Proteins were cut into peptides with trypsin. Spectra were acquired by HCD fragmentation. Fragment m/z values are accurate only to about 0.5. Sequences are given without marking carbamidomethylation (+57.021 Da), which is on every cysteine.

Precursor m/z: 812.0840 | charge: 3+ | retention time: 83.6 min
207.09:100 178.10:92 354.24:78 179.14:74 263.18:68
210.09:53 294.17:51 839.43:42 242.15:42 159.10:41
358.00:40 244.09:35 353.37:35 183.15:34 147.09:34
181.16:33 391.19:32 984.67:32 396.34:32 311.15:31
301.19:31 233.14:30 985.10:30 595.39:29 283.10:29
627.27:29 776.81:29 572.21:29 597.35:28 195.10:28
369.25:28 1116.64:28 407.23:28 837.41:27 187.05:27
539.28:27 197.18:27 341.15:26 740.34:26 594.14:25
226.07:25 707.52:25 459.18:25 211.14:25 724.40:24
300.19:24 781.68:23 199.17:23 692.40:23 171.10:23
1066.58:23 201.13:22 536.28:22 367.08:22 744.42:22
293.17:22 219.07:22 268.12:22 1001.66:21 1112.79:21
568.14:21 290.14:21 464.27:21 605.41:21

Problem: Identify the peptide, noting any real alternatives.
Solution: [Carbamyl]-YFIKPLGLTNQDEQEHALFK (0.90)

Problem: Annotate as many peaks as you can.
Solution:
207.09 → b1
354.24 → b2
294.17 → y2
147.09 → y1
984.67 → y17++
595.39 → b4
597.35 → y5-H2O
1116.64 → y9
407.23 → y3
539.28 → b9++
692.40 → b5
744.42 → y6
1001.66 → y8